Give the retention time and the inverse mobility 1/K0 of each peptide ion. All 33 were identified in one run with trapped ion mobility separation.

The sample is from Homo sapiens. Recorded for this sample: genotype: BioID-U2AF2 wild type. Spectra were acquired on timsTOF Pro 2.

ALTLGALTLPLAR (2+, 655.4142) RT 91.6 min; 1/K0 = 1.025
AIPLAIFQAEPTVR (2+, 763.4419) RT 84.8 min; 1/K0 = 1.123
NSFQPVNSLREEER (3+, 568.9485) RT 46.2 min; 1/K0 = 0.873
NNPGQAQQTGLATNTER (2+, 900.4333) RT 31.2 min; 1/K0 = 1.105
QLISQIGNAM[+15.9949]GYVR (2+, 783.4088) RT 61.5 min; 1/K0 = 1.060
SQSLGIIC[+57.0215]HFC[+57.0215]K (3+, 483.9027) RT 56.7 min; 1/K0 = 0.818
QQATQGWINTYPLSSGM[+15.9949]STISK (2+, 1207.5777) RT 72.0 min; 1/K0 = 1.313
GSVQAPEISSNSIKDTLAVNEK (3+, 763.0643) RT 63.4 min; 1/K0 = 1.038
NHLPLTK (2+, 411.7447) RT 44.0 min; 1/K0 = 0.794
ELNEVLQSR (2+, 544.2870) RT 45.3 min; 1/K0 = 0.902
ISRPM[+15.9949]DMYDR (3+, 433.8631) RT 32.6 min; 1/K0 = 0.775
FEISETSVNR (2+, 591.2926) RT 49.0 min; 1/K0 = 0.920
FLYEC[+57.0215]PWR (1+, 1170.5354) RT 66.0 min; 1/K0 = 1.422
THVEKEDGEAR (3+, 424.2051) RT 35.3 min; 1/K0 = 0.777
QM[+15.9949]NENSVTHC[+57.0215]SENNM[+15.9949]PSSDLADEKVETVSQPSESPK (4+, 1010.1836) RT 47.1 min; 1/K0 = 1.075
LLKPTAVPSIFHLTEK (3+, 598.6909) RT 71.2 min; 1/K0 = 0.936
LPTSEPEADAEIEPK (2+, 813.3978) RT 53.4 min; 1/K0 = 1.112
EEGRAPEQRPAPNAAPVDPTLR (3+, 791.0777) RT 42.6 min; 1/K0 = 0.951
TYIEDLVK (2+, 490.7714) RT 77.8 min; 1/K0 = 0.849
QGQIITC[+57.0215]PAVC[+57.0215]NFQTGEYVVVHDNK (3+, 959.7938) RT 72.6 min; 1/K0 = 1.126
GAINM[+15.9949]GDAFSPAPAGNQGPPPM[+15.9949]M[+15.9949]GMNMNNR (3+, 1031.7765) RT 60.6 min; 1/K0 = 1.047
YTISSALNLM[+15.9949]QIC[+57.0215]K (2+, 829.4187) RT 73.3 min; 1/K0 = 1.095
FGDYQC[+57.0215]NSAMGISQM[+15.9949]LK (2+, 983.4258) RT 62.7 min; 1/K0 = 1.150
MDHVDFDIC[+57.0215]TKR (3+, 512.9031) RT 47.5 min; 1/K0 = 0.823
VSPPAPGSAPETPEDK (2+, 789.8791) RT 41.3 min; 1/K0 = 1.049
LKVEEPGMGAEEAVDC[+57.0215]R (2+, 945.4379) RT 52.5 min; 1/K0 = 1.154
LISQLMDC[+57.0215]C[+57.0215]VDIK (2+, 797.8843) RT 72.9 min; 1/K0 = 1.064
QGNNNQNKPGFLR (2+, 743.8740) RT 35.3 min; 1/K0 = 1.040
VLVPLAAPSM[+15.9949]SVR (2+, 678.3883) RT 64.3 min; 1/K0 = 0.993
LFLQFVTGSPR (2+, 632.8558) RT 79.2 min; 1/K0 = 0.949
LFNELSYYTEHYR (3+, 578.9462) RT 69.7 min; 1/K0 = 0.871
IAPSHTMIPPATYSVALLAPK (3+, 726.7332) RT 79.7 min; 1/K0 = 0.976
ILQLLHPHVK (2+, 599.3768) RT 46.2 min; 1/K0 = 0.986